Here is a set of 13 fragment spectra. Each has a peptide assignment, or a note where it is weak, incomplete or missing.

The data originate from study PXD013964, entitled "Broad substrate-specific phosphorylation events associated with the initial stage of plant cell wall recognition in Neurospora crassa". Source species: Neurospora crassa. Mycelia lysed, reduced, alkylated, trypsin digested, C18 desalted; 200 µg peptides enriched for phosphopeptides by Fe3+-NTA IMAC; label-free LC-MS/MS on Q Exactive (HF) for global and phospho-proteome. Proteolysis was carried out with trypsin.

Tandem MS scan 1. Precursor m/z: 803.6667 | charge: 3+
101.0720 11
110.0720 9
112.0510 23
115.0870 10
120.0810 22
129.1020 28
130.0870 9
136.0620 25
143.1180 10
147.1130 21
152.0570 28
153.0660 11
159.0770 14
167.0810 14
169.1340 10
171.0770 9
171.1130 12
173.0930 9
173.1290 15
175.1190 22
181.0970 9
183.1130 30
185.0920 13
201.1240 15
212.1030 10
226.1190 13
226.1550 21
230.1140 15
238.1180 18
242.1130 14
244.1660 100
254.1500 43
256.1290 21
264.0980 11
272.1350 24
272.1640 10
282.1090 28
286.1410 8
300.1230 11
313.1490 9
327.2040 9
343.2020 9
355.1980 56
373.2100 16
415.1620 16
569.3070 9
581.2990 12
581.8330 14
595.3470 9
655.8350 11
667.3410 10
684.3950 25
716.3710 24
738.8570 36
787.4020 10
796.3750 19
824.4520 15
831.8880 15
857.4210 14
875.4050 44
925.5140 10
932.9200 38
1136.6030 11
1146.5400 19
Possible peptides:
1) [+42.0106]-ST[+79.9663]SFDSADSSRPMMAPTTQNR 0.35
2) [+42.0106]-STS[+79.9663]FDSADSSRPMMAPTTQNR 0.35
3) [+42.0106]-S[+79.9663]TSFDSADSSRPMMAPTTQNR 0.30
Taxon: Neurospora crassa
Measured neutral mass: 2407.978 Da
Peak annotations under the best match: 875.41 = y16²⁺; 932.92 = y17²⁺; 738.86 = y13²⁺; 716.37 = y6; 272.14 = y2-NH3; 120.08 = imm(F); 175.12 = y1; 796.38 = y14²⁺; 1146.54 = y10; 831.89 = y15²⁺; 300.12 = b3-H3PO4; 101.07 = imm(Q); 787.40 = y7

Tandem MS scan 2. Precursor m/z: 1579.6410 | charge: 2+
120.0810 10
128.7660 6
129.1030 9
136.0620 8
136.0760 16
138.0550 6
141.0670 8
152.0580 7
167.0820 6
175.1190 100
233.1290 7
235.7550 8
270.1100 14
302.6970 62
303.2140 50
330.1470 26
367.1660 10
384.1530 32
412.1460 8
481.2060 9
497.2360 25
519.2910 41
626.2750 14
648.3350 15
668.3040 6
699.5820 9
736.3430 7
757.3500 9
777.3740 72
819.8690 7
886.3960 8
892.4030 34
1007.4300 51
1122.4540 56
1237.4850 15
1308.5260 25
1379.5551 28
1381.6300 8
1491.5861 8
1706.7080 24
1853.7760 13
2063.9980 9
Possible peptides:
1) YPS[+79.9663]AENLESSFFAQQAADDDDEESEKR 0.75
2) YPSAENLES[+79.9663]SFFAQQAADDDDEESEKR 0.15
3) YPSAENLESS[+79.9663]FFAQQAADDDDEESEKR 0.10
Taxon: Neurospora crassa
Measured neutral mass: 3157.267 Da
Peak annotations under the best match: 175.12 = y1; 777.37 = y6; 1122.45 = y9; 1007.43 = y8; 303.21 = y2; 519.29 = y4; 892.40 = y7; 1379.56 = y12; 330.15 = b3-H3PO4; 1308.53 = y11; 1706.71 = y15; 136.08 = imm(Y); 648.34 = y5; 1237.49 = y10; 1853.78 = y16; 120.08 = imm(F); 757.35 = b7-H3PO4; 886.40 = b8-H3PO4; 233.13 = a2

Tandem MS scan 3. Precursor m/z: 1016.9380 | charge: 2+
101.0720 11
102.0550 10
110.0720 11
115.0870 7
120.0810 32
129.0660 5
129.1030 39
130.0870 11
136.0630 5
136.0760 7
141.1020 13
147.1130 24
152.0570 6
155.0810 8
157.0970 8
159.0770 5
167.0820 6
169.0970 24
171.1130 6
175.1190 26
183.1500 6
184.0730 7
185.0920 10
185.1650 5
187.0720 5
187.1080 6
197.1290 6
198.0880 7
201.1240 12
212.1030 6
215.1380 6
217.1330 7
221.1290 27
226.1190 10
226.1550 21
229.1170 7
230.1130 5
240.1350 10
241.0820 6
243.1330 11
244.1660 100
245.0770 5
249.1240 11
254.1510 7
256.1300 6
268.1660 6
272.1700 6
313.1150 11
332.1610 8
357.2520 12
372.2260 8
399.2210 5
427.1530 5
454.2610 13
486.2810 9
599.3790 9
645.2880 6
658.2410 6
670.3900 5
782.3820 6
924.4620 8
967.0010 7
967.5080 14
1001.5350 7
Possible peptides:
1) TFT[+79.9663]NDNMQMDGVIEIPK 0.80
2) T[+79.9663]FTNDNMQMDGVIEIPK 0.05
Taxon: Neurospora crassa
Measured neutral mass: 2031.861 Da
Peak annotations under the best match: 244.17 = y2; 129.10 = y1-H2O; 120.08 = imm(F); 221.13 = a2; 147.11 = y1; 226.16 = y2-H2O; 357.25 = y3; 130.09 = y1-NH3; 101.07 = imm(Q); 249.12 = b2; 102.06 = imm(E); 599.38 = y5; 332.16 = b3-H3PO4; 1001.54 = y9

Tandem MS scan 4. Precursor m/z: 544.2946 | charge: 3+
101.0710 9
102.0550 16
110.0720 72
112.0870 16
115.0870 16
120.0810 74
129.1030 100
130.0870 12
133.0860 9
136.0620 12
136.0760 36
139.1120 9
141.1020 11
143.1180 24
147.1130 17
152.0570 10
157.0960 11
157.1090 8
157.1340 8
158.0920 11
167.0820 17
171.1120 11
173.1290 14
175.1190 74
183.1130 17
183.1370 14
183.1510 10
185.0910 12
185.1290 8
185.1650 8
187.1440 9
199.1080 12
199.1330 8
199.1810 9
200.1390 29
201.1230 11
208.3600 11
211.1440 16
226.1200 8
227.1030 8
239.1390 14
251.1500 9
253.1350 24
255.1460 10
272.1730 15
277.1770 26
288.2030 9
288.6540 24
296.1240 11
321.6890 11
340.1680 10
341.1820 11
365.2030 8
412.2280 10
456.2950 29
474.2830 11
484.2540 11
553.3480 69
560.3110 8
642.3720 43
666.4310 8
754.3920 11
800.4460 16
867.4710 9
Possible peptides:
1) SPAKPGS[+79.9663]FLLPPIAR 0.50
2) S[+79.9663]PAKPGSFLLPPIAR 0.40
Taxon: Neurospora crassa
Measured neutral mass: 1629.862 Da
Peak annotations under the best match: 175.12 = y1; 120.08 = imm(F); 553.35 = y5; 456.30 = y4; 277.18 = y5²⁺; 167.08 = b2-H2O; 112.09 = imm(R-NH3); 185.09 = b2; 754.39 = b8-H3PO4; 157.10 = a2; 158.09 = y1-NH3; 867.47 = b9-H3PO4; 157.11 = y1-H2O; 666.43 = y6

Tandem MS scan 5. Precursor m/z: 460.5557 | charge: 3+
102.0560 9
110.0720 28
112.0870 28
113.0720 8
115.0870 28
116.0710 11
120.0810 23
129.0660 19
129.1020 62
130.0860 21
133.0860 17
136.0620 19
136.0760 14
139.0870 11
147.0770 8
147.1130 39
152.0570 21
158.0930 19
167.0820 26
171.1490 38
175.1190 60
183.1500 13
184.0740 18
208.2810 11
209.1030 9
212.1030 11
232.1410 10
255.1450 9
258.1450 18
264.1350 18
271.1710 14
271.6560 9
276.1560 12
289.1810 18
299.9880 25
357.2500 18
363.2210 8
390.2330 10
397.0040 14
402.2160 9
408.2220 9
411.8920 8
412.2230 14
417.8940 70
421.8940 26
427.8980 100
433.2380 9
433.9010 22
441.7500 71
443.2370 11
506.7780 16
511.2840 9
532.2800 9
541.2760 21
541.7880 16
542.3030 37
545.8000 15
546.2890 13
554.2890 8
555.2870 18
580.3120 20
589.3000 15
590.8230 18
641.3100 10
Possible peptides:
1) S[+79.9663]SSRPSRPNVGR 0.50
2) SS[+79.9663]SRPSRPNVGR 0.20
3) SSS[+79.9663]RPSRPNVGR 0.20
Taxon: Neurospora crassa
Measured neutral mass: 1378.645 Da
Peak annotations under the best match: 427.90 = precursor-H3PO4³⁺; 441.75 = y8²⁺; 175.12 = y1; 542.30 = y5; 112.09 = imm(R-NH3); 158.09 = y1-NH3; 232.14 = y2; 433.24 = y8-NH3²⁺; 511.28 = y9-NH3²⁺; 271.66 = y5²⁺; 554.29 = b11-H3PO4²⁺

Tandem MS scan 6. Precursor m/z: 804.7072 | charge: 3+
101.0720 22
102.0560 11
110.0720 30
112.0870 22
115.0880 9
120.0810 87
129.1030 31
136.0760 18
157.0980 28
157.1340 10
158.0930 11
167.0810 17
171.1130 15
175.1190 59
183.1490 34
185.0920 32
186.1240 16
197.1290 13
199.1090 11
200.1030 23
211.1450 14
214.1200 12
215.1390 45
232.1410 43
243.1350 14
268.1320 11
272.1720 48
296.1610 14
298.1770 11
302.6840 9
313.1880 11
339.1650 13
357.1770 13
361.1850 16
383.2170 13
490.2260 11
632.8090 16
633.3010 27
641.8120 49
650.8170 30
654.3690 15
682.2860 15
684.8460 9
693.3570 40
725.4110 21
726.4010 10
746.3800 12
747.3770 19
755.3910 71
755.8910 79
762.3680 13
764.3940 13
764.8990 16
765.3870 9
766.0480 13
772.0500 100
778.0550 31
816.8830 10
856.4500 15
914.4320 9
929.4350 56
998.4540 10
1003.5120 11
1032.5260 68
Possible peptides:
1) SPTAIGRPHDQRS[+79.9663]PVNEEEGR 0.90
Mods: phosphorylation on S13
Elemental formula: C95H155N34O38P
Precursor mass error: +0.8 ppm
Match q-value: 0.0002
Taxon: Neurospora crassa
Measured neutral mass: 2411.100 Da
Stretches of unproven order: S1-P2, T3-A4, I5-D10, Q11-S13, P14-E17
Peak annotations: 772.05 = precursor-H3PO4³⁺; 1032.53 = b10; 175.12 = y1; 929.44 = y8; 641.81 = y11-H3PO4²⁺; 232.14 = y2; 693.36 = b13-H3PO4²⁺; 185.09 = b2; 110.07 = imm(H); 157.10 = a2; 101.07 = imm(Q); 112.09 = imm(R-NH3); 167.08 = b2-H2O; 361.19 = y3; 682.29 = y11-NH3²⁺; 339.17 = b4-H2O; 357.18 = b4; 268.13 = b3-H2O; 102.06 = imm(E); 490.23 = y4; 158.09 = y1-NH3; 998.45 = y9-H3PO4

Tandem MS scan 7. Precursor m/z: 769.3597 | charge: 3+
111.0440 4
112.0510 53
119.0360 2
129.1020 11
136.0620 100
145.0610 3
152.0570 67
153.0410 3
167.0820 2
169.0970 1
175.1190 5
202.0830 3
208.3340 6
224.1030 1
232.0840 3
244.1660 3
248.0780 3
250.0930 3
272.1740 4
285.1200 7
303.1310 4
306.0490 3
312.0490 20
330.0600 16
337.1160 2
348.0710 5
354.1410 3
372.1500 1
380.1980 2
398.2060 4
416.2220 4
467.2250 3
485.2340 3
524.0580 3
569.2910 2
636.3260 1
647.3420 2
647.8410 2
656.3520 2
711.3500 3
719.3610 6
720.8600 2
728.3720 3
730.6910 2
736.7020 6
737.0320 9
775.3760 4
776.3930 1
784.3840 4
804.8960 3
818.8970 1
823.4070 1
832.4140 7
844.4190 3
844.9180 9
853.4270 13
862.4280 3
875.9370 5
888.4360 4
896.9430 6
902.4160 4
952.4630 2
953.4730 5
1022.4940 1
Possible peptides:
1) SGGTLSPGNGS[+79.9663]PASSRPGSRPGSR 0.40
2) SGGTLSPGNGSPASSRPGS[+79.9663]RPGSR 0.20
3) SGGTLSPGNGSPASSRPGSRPGS[+79.9663]R 0.15
4) SGGTLSPGNGSPASS[+79.9663]RPGSRPGSR 0.10
Taxon: Neurospora crassa
Measured neutral mass: 2305.057 Da
Peak annotations under the best match: 853.43 = y18-H3PO4²⁺; 737.03 = precursor-H3PO4³⁺ iso1; 285.12 = b4-H2O; 719.36 = y15-H3PO4²⁺; 736.70 = precursor-H3PO4³⁺; 896.94 = b20-H3PO4²⁺; 953.47 = y20-H3PO4²⁺; 175.12 = y1; 902.42 = y18²⁺; 775.38 = b18-H3PO4²⁺; 416.22 = b5; 398.21 = b5-H2O; 303.13 = b4; 485.23 = b6-H2O; 202.08 = b3; 804.90 = y17-H3PO4²⁺; 145.06 = b2; 647.84 = y13-NH3²⁺; 656.35 = y13²⁺; 647.34 = y13-H2O²⁺; 776.39 = y16-H3PO4²⁺; 818.90 = b19-H3PO4²⁺

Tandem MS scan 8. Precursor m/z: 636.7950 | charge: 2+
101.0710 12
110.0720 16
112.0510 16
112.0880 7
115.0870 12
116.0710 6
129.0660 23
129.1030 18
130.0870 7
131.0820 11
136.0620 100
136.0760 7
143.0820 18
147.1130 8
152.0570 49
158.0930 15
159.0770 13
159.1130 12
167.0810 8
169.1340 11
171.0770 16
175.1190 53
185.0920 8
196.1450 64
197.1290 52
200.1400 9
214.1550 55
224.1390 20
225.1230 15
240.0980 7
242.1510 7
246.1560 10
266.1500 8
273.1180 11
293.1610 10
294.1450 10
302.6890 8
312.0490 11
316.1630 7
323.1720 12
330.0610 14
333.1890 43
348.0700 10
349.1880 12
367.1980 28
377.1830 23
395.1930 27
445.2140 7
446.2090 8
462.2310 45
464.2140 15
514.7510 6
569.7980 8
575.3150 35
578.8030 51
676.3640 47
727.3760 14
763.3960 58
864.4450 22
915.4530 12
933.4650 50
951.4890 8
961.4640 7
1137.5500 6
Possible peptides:
1) QIS[+79.9663]TSTIESAR 0.98
Mods: phosphorylation on S3
Elemental formula: C48H86N15O23P
Precursor mass error: -0.3 ppm
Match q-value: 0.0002
Taxon: Neurospora crassa
Measured neutral mass: 1271.575 Da
Stretches of unproven order: Q1-I2
Peak annotations: 763.40 = y7; 214.16 = a2; 175.12 = y1; 933.47 = y9-H3PO4; 676.36 = y6; 462.23 = y4; 333.19 = y3; 575.32 = y5; 864.45 = y8; 224.14 = b2-H2O; 158.09 = y1-NH3; 225.12 = b2-NH3; 101.07 = a1; 246.16 = y2; 112.09 = imm(R-NH3); 316.16 = y3-NH3; 242.15 = b2

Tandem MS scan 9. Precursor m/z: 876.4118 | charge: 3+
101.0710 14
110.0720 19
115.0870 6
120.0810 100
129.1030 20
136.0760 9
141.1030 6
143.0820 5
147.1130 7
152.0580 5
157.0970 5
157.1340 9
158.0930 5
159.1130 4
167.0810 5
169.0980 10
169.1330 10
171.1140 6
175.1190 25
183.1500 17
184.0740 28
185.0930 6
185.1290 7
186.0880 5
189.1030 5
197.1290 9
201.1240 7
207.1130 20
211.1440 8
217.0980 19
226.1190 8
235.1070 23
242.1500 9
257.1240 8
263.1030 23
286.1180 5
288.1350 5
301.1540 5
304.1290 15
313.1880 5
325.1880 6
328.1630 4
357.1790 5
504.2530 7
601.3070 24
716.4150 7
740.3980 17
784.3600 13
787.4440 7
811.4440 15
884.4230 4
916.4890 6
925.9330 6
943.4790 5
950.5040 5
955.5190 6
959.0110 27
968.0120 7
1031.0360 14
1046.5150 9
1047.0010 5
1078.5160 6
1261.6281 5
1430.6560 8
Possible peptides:
1) FSSFGS[+79.9663]PGTLSPRPSSPAFLAGHSR 0.45
2) FSSFGSPGTLS[+79.9663]PRPSSPAFLAGHSR 0.35
3) FSSFGSPGT[+79.9663]LSPRPSSPAFLAGHSR 0.05
Taxon: Neurospora crassa
Measured neutral mass: 2626.214 Da
Peak annotations under the best match: 120.08 = imm(F); 959.01 = y19-H2O²⁺; 175.12 = y1; 235.11 = b2; 207.11 = a2; 217.10 = b2-H2O; 110.07 = imm(H); 740.40 = y14²⁺; 304.13 = b3-H2O; 1031.04 = y21-H3PO4²⁺; 784.36 = b15-H2O²⁺; 169.10 = internal PA; 157.13 = internal LA-CO; 242.15 = internal LAG; 201.12 = internal LS; 968.01 = y19²⁺; 185.13 = internal LA; 141.10 = internal PA-CO; 185.09 = internal SP; 955.52 = y9; 157.10 = internal SP-CO; 158.09 = y1-NH3; 167.08 = internal SP-H2O

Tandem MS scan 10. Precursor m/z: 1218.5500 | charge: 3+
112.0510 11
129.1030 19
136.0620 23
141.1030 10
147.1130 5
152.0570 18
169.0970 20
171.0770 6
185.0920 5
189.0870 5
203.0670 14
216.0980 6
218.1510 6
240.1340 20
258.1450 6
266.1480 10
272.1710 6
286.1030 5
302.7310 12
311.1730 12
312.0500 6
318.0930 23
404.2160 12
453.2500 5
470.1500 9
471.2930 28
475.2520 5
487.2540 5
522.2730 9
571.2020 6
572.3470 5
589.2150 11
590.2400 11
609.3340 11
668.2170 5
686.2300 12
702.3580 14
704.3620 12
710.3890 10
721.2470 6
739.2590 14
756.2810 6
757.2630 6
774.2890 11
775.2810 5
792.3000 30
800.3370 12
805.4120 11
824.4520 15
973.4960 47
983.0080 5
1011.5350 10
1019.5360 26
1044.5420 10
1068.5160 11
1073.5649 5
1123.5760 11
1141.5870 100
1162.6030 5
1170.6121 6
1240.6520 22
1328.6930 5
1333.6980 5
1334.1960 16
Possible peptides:
1) SDDSTTNAPAAAAAS[+79.9663]PT[+79.9663]PAAEKEVVPAPATTQAGEAK 0.90
Mods: phosphorylation on S15 and phosphorylation on T17
Elemental formula: C146H239N41O64P2
Precursor mass error: +2.7 ppm
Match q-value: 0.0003
Taxon: Neurospora crassa
Measured neutral mass: 3652.628 Da
Stretches of unproven order: S1-D2, S4-A8, P9-T17, P18-V24, P28-A29, T31-Q32, G34-E35
Peak annotations: 1141.59 = y12; 973.50 = y10; 792.30 = b8; 318.09 = b3; 1240.65 = y13; 240.13 = internal APA; 169.10 = internal AP; 129.10 = y1-H2O; 203.07 = b2; 404.22 = y4; 311.17 = internal APAA; 704.36 = y7; 805.41 = y8; 774.29 = b8-H2O; 1123.58 = y12-H2O; 589.22 = b6-H2O; 266.15 = internal PAP; 141.10 = internal AP-CO; 1044.54 = y11; 216.10 = internal TN; 171.08 = internal ST-H2O; 218.15 = y2; 258.15 = internal EK; 775.28 = b8-NH3; 487.25 = y10²⁺; 189.09 = internal ST; 983.01 = y20²⁺; 147.11 = y1; 475.25 = y5; 453.25 = internal PAAAAA

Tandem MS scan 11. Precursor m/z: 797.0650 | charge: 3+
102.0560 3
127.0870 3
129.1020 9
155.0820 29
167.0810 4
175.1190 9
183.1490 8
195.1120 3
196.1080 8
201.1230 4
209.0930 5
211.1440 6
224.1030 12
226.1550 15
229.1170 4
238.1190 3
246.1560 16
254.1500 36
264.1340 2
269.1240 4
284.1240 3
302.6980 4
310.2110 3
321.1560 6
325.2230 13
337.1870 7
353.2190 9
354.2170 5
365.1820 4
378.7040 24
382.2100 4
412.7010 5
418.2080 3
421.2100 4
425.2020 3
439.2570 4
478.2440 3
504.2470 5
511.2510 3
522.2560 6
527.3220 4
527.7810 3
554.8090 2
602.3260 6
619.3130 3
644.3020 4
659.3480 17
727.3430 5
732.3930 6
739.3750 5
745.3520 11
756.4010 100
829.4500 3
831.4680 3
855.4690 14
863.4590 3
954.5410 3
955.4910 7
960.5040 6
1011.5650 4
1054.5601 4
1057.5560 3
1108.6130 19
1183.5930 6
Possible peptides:
1) GS[+79.9663]PPPPETPIVEPGVVPGGGIEAR 0.75
2) GSPPPPET[+79.9663]PIVEPGVVPGGGIEAR 0.20
Taxon: Neurospora crassa
Measured neutral mass: 2388.173 Da
Peak annotations under the best match: 756.40 = y8; 254.15 = internal PGV; 155.08 = internal PG; 378.70 = y8²⁺; 1108.61 = y12; 659.35 = y7; 246.16 = y2; 855.47 = y9; 224.10 = b3-H3PO4; 745.35 = b8-H3PO4; 353.22 = internal PGVV; 175.12 = y1; 183.15 = internal PI-CO; 955.49 = b10-H3PO4; 602.33 = y6; 211.14 = internal PI; 1183.59 = b12-H3PO4; 522.26 = internal PPPET; 321.16 = b4-H3PO4; 739.38 = y8-NH3; 229.12 = internal VE; 269.12 = internal PGGG; 421.21 = internal PPPE; 439.26 = internal PIVE; 644.30 = b7-H3PO4; 382.21 = internal PGGGI; 1011.57 = y11; 201.12 = internal VE-CO; 1054.56 = b11-H3PO4; 284.12 = internal EPG; 310.21 = internal PIV; 102.06 = imm(E); 195.11 = internal PP; 418.21 = b5-H3PO4; 127.09 = internal PG-CO; 511.25 = internal PGGGIE; 954.54 = y10; 619.31 = internal PPPPET; 425.20 = internal PPET; 554.81 = y12²⁺

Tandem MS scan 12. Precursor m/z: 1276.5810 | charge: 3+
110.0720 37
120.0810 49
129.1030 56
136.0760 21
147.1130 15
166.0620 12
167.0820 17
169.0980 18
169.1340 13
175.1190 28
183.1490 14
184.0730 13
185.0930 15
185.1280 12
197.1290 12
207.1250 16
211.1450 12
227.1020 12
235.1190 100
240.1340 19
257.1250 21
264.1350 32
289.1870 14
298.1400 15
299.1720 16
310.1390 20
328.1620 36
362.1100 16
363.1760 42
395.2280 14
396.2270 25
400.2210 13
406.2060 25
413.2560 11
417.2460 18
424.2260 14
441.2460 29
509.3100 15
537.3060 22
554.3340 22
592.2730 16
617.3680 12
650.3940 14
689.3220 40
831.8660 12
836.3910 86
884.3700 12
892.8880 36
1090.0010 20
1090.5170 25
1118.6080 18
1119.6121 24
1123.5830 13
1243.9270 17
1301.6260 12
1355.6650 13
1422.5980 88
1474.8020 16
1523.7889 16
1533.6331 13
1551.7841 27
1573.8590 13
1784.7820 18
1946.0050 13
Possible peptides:
1) S[+79.9663]LNVVRDEVEMTPVPSPLPHQPNEMDFPGEGSSR 0.90
Mods: phosphorylation on S1
Elemental formula: C160H252N45O58PS2
Precursor mass error: -3.1 ppm
Taxon: Neurospora crassa
Measured neutral mass: 3826.721 Da
Stretches of unproven order: S1-V14, P15-L18, P19-Q21, P22-D26, G29-E30, G31-S33
Peak annotations: 1422.60 = y13; 836.39 = y8; 120.08 = imm(F); 363.18 = internal PHQ; 689.32 = y7; 110.07 = imm(H); 892.89 = y16²⁺; 175.12 = y1; 1551.78 = b14-H3PO4; 396.23 = b4-H3PO4; 406.21 = y4; 1090.00 = y20²⁺; 1784.78 = y16; 1243.93 = precursor-H3PO4³⁺; 592.27 = y6; 395.23 = internal TPVP; 1355.67 = b12-H3PO4; 1123.58 = b10-H3PO4; 1946.01 = b18-H3PO4; 1533.63 = y14-NH3; 884.37 = y16-NH3²⁺

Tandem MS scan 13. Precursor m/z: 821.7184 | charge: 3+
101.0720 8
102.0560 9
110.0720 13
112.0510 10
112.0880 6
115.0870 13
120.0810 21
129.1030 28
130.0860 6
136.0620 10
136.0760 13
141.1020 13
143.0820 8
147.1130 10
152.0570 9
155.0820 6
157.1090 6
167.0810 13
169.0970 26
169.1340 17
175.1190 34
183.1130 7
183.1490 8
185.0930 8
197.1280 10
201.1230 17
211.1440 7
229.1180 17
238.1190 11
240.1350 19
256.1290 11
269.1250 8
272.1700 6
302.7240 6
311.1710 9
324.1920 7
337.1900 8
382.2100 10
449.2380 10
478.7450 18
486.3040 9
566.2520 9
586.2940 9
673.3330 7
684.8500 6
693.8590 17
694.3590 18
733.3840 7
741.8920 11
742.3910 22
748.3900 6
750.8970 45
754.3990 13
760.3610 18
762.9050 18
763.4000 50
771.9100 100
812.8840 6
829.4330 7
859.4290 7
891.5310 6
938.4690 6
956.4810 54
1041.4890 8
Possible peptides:
1) AAGS[+79.9663]LSEKEGEPSALPVSSHGGSTK 0.45
2) AAGSLSEKEGEPS[+79.9663]ALPVSSHGGSTK 0.25
3) AAGSLS[+79.9663]EKEGEPSALPVSSHGGSTK 0.20
Taxon: Neurospora crassa
Measured neutral mass: 2462.133 Da
Peak annotations under the best match: 956.48 = y10; 129.10 = y1-H2O; 760.36 = y8; 478.75 = y10²⁺; 115.09 = a2; 110.07 = imm(H); 256.13 = internal PSA; 238.12 = internal PSA-H2O; 449.24 = y5; 382.21 = b5-H3PO4; 147.11 = y1; 102.06 = imm(E); 586.29 = y6; 143.08 = b2; 1041.49 = b11-H3PO4; 269.13 = b4-H3PO4; 673.33 = y7; 859.43 = y9; 938.47 = y10-H2O; 130.09 = y1-NH3